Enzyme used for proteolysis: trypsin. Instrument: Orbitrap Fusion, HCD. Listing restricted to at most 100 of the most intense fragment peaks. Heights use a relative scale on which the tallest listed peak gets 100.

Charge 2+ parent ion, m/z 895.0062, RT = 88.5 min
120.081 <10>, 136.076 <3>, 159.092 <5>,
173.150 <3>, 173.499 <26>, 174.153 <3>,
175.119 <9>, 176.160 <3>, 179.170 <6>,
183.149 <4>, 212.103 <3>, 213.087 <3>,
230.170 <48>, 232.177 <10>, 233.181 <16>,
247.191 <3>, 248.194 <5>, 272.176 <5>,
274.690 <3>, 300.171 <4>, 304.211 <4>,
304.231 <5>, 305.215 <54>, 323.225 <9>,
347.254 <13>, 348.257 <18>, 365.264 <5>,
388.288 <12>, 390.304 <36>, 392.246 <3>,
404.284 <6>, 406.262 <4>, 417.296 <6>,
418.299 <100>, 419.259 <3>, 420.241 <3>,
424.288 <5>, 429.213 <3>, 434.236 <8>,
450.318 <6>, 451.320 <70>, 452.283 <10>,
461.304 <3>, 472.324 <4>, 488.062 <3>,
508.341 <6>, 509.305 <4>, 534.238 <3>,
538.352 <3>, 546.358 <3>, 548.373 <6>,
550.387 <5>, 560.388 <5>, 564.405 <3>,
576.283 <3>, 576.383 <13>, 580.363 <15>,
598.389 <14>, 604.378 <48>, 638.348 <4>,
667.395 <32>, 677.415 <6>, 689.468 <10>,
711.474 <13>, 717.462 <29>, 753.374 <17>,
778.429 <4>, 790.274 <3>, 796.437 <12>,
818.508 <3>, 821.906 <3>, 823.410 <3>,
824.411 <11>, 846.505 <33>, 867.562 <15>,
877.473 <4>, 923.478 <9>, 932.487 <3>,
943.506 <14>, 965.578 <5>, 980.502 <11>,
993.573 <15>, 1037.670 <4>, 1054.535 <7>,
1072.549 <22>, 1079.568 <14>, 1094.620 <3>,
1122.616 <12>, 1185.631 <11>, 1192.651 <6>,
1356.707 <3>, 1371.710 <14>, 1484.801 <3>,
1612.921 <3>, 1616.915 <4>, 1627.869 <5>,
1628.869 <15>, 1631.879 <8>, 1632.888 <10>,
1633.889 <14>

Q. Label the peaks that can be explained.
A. y1+ +K(tmtpro) at 451.320, y2+ +E at 580.363, y3+ +S at 667.395, y4+ +E at 796.437, y5+ +F at 943.506, y6+ +E at 1072.549, y7+ +I at 1185.631, y8+ +W at 1371.710, b1+ +(tmtpro)-L at 418.299, b2+ +W at 604.378, b3+ +I at 717.462, b4+ +E at 846.505, b5+ +F at 993.573, b6+ +E at 1122.616, y4-H2O+ at 778.429, y6-H2O+ at 1054.535, a1+ at 390.304, a2+ at 576.383, a3+ at 689.468, a4+ at 818.508, a5+ at 965.578, a6+ at 1094.620, int. WI-CO at 272.176, int. WI at 300.171, int. WIE at 429.213, int. WIEF at 576.283, F immonium at 120.081, W immonium at 159.092, intact tag at 305.215

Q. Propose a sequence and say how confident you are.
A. (tmtpro)-LWIEFESEK(tmtpro), 99%

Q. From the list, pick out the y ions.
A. y1, y2, y3, y4, y5, y6, y7 and y8.